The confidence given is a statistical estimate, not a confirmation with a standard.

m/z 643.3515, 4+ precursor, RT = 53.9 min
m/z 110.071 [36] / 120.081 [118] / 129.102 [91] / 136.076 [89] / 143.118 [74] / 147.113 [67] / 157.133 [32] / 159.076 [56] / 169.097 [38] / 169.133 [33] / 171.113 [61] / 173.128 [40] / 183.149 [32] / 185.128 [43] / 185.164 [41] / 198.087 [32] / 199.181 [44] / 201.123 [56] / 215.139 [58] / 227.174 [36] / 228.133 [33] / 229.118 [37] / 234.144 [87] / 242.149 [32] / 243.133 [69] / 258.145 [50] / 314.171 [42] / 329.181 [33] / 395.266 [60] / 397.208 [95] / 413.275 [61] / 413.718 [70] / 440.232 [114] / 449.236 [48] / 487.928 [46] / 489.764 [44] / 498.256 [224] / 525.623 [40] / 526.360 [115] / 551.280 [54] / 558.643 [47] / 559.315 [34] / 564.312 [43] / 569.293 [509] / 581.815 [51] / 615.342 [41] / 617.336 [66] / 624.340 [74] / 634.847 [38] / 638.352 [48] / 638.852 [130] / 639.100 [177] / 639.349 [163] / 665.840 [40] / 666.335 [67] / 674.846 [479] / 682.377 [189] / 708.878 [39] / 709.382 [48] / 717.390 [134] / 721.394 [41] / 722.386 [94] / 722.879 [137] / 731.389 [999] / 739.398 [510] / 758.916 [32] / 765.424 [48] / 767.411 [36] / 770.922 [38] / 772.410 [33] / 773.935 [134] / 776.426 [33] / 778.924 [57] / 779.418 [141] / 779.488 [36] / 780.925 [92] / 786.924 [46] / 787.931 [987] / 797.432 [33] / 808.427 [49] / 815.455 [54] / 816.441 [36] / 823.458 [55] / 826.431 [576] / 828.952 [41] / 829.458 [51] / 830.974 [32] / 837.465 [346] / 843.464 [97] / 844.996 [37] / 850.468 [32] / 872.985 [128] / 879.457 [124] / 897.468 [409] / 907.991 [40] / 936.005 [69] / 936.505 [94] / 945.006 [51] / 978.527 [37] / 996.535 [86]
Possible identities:
- VDVIHEKNNLADILVASGLATYSK	99%
Elemental formula: C114H188N30O37
Mass error: +0.7 ppm
Matched intensity: 80%
Bond coverage: 16 of 23
Fragment annotation:
  731.389 b13++
  787.931 b14++
  826.431 y8
  739.398 y7
  569.293 y5
  674.846 b12++
  897.468 y9
  837.465 b15++
  498.256 y4
  682.377 y6
  639.100 prec-NH3++++
  639.349 prec-NH3++++ M+1
  779.418 b14-NH3++
  722.879 b13-NH3++
  638.852 prec-H2O++++
  872.985 b16++
  879.457 y9-H2O
  440.232 y9-H2O++
  397.208 y3
  936.505 b18-NH3++
  129.102 y1-H2O
  136.076 immonium Y
  234.144 y2
  996.535 y10
  143.118 int. VA-CO
  413.718 y8++
  936.005 b18-H2O++
  666.335 b12-NH3++
  147.113 y1
  617.336 b11++
  171.113 int. VA
  778.924 b14-H2O++
  159.076 int. AS
  201.123 int. DI-CO
  551.280 y5-H2O
  581.815 b10++
  945.006 b18++
  829.458 b15-NH3++ M+1
  258.145 int. EK
  808.427 y8-H2O
  449.236 y9++
  558.643 b15+++
  487.928 b13+++
  199.181 int. IL-CO
  489.764 y10-H2O++
  185.128 int. LA
  564.312 b5
  314.171 b3
  828.952 b15-NH3++
  721.394 y7-H2O
  665.840 b12-H2O++
  525.623 b14+++
  907.991 b17-NH3++
  229.118 int. DI
  978.527 y10-H2O
  227.174 int. IL
  110.071 immonium H
  329.181 int. ASGL
  228.133 int. NL
  157.133 int. LA-CO
  242.149 int. GLA

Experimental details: Experimental condition: run type: standard. The peptide ions were fragmented by HCD. Material: synthetic peptides.